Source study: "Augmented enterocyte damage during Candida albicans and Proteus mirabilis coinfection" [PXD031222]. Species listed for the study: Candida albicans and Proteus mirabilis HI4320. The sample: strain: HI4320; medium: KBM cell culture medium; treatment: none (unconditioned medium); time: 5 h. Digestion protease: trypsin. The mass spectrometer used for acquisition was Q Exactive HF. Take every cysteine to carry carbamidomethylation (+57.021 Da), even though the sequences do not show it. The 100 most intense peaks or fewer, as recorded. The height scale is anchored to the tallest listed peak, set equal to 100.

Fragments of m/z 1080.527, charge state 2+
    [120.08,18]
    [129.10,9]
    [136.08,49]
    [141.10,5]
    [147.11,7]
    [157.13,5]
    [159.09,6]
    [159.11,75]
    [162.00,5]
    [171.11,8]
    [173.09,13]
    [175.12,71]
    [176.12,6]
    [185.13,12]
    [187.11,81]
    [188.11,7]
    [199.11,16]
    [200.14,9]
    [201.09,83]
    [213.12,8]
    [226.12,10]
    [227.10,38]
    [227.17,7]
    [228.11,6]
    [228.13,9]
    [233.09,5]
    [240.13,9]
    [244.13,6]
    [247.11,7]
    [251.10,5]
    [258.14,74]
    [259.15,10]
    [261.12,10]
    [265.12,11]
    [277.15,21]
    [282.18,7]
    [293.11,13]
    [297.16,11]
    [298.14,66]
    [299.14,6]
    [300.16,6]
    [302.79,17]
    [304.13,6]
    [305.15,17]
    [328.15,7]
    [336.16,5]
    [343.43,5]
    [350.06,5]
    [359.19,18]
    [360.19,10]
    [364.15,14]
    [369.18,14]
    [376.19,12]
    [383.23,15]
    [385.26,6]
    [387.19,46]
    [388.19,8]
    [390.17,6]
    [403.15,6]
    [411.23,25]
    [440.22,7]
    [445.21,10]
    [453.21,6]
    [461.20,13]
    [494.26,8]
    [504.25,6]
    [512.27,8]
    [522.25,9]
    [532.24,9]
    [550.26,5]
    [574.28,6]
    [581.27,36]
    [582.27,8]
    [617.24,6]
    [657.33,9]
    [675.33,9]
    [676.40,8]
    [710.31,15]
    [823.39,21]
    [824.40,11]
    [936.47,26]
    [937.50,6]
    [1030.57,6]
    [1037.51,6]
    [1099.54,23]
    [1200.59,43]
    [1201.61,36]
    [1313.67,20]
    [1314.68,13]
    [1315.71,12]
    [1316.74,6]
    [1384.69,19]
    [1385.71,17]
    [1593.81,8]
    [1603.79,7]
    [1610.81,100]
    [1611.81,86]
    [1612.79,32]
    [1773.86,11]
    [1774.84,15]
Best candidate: SVAEYPEAITYLLEQYDR
Conf.: 0.99
Close rivals: none in contention
Backbone bonds with an ion: 14 of 17
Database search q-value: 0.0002
Neutral mass: 2159.039 Da
Specificity: one end was not made by the enzyme
Peaks accounted for: 136.08 [Imm-Y]; 157.13 [int. AI-CO]; 159.11 [a2]; 171.11 [int. VA]; 173.09 [int. AE-CO]; 175.12 [y1]; 176.12 [y1 iso1]; 185.13 [int. AI]; 187.11 [b2]; 188.11 [b2 iso1]; 199.11 [int. PE-CO]; 201.09 [int. AE]; 227.10 [int. PE]; 227.17 [int. LL]; 240.13 [b3-H2O]; 247.11 [int. TY-H2O]; 258.14 [b3]; 259.15 [b3 iso1]; 261.12 [int. YP]; 265.12 [int. TY]; 277.15 [int. YL]; 293.11 [int. EY]; 298.14 [int. PEA]; 299.14 [int. PEA iso1]; 300.16 [int. VAE]; 359.19 [a4]; 364.15 [int. AEY]; 369.18 [b4-H2O]; 387.19 [b4]; 388.19 [b4 iso1]; 390.17 [int. EYP]; 411.23 [int. PEAI]; 453.21 [y3]; 461.20 [int. AEYP]; 512.27 [int. PEAIT]; 532.24 [b5-H2O]; 581.27 [y4]; 582.27 [y4 iso1]; 710.31 [y5]; 823.39 [y6]; 824.40 [y6 iso1]; 936.47 [y7]; 1099.54 [y8]; 1200.59 [y9]; 1201.61 [y9 iso1]; 1313.67 [y10]; 1314.68 [y10 iso1]; 1384.69 [y11]; 1593.81 [y13-NH3]; 1610.81 [y13]; 1611.81 [y13 iso1]; 1773.86 [y14]